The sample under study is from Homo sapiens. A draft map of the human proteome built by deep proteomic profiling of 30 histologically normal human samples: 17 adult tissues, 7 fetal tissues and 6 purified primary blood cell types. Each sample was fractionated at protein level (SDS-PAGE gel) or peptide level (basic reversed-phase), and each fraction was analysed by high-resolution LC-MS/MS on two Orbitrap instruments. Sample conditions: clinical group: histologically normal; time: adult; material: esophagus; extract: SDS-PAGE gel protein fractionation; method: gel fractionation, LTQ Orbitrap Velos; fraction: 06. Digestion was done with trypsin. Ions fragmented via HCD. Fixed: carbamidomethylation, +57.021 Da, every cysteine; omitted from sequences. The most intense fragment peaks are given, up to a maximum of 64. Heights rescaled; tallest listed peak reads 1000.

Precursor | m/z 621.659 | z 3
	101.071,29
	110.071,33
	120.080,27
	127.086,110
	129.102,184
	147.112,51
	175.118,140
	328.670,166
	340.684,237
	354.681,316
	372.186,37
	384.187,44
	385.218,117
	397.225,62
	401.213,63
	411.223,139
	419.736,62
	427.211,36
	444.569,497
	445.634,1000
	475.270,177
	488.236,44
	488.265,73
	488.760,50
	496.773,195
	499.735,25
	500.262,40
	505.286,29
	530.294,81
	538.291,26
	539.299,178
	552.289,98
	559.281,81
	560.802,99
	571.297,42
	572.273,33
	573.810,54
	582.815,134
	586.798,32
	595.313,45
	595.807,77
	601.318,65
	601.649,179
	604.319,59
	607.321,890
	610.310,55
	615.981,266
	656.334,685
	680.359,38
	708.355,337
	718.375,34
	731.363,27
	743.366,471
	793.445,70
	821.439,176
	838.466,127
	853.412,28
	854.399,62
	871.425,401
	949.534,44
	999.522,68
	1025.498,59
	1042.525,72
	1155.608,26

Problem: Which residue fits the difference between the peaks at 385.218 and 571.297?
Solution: Observed difference: 186.079. Matching residue: tryptophan (W). Residue mass: 186.079.

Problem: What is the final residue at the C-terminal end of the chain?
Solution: That is arginine (R).

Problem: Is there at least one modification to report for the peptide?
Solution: Yes, this peptide has carbamylation on K7.

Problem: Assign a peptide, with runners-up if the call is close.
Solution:
* IRDWHLK(carb)QSPASPER (confident, 99%)

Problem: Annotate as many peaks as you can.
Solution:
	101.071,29 [imm Q]
	110.071,33 [imm H]
	120.080,27 [n/a]
	127.086,110 [b2-NH3^2]
	129.102,184 [n/a]
	147.112,51 [n/a]
	175.118,140 [y1]
	328.670,166 [y6^2]
	340.684,237 [n/a]
	354.681,316 [b5^2]
	372.186,37 [y7^2]
	384.187,44 [y3-NH3]
	385.218,117 [b3]
	397.225,62 [n/a]
	401.213,63 [y3]
	411.223,139 [b6^2]
	419.736,62 [n/a]
	427.211,36 [y8-H2O^2]
	444.569,497 [n/a]
	445.634,1000 [n/a]
	475.270,177 [n/a]
	488.236,44 [n/a]
	488.265,73 [b7-NH3^2]
	488.760,50 [n/a]
	496.773,195 [b7^2]
	499.735,25 [n/a]
	500.262,40 [n/a]
	505.286,29 [n/a]
	530.294,81 [n/a]
	538.291,26 [n/a]
	539.299,178 [n/a]
	552.289,98 [b8-NH3^2]
	559.281,81 [y5]
	560.802,99 [b8^2]
	571.297,42 [b4]
	572.273,33 [n/a]
	573.810,54 [n/a]
	582.815,134 [n/a]
	586.798,32 [n/a]
	595.313,45 [b9-H2O^2]
	595.807,77 [b9-NH3^2]
	601.318,65 [n/a]
	601.649,179 [n/a]
	604.319,59 [b9^2]
	607.321,890 [n/a]
	610.310,55 [n/a]
	615.981,266 [precursor-NH3^3]
	656.334,685 [y6]
	680.359,38 [a5]
	708.355,337 [b5]
	718.375,34 [n/a]
	731.363,27 [y12-NH3^2]
	743.366,471 [y7]
	793.445,70 [a6]
	821.439,176 [b6]
	838.466,127 [n/a]
	853.412,28 [y8-H2O]
	854.399,62 [y8-NH3]
	871.425,401 [y8]
	949.534,44 [n/a]
	999.522,68 [n/a]
	1025.498,59 [y9-NH3]
	1042.525,72 [y9]
	1155.608,26 [y10]